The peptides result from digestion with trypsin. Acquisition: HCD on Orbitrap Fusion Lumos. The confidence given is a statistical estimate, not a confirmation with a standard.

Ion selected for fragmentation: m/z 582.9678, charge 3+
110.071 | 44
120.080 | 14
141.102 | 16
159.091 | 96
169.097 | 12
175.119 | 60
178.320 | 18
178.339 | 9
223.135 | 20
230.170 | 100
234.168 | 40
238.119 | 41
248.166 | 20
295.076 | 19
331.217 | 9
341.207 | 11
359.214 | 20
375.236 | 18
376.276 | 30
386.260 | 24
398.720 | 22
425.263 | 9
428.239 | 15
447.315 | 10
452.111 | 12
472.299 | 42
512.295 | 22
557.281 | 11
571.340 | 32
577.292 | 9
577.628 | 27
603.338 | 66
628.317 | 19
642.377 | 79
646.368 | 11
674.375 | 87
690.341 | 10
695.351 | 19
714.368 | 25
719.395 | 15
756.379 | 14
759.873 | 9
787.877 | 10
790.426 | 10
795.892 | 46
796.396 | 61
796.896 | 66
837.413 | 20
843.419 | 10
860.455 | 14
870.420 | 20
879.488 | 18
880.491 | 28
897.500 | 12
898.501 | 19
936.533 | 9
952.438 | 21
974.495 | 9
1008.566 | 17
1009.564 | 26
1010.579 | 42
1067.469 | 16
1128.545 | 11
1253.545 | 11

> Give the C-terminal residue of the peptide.
Residue: arginine (R).

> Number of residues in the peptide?
12 residues.

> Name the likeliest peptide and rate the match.
1. (tmt)-ELMAWNQAENRR, probability 99%

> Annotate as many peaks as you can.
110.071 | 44 [?]
120.080 | 14 [?]
141.102 | 16 [?]
159.091 | 96 [imm(W)]
169.097 | 12 [?]
175.119 | 60 [y1]
178.320 | 18 [?]
178.339 | 9 [?]
223.135 | 20 [y3^2+]
230.170 | 100 [intact tag]
234.168 | 40 [?]
238.119 | 41 [?]
248.166 | 20 [?]
295.076 | 19 [?]
331.217 | 9 [y2]
341.207 | 11 [?]
359.214 | 20 [b1]
375.236 | 18 [?]
376.276 | 30 [?]
386.260 | 24 [?]
398.720 | 22 [?]
425.263 | 9 [?]
428.239 | 15 [y3-NH3]
447.315 | 10 [?]
452.111 | 12 [?]
472.299 | 42 [b2]
512.295 | 22 [?]
557.281 | 11 [y4-NH3]
571.340 | 32 [?]
577.292 | 9 [precursor-NH3^3+]
577.628 | 27 [?]
603.338 | 66 [b3]
628.317 | 19 [y5-NH3]
642.377 | 79 [?]
646.368 | 11 [?]
674.375 | 87 [b4]
690.341 | 10 [?]
695.351 | 19 [?]
714.368 | 25 [?]
719.395 | 15 [?]
756.379 | 14 [y6-NH3]
759.873 | 9 [?]
787.877 | 10 [?]
790.426 | 10 [?]
795.892 | 46 [?]
796.396 | 61 [?]
796.896 | 66 [?]
837.413 | 20 [?]
843.419 | 10 [?]
860.455 | 14 [b5]
870.420 | 20 [y7-NH3]
879.488 | 18 [?]
880.491 | 28 [?]
897.500 | 12 [?]
898.501 | 19 [?]
936.533 | 9 [?]
952.438 | 21 [?]
974.495 | 9 [b6]
1008.566 | 17 [?]
1009.564 | 26 [?]
1010.579 | 42 [?]
1067.469 | 16 [?]
1128.545 | 11 [?]
1253.545 | 11 [?]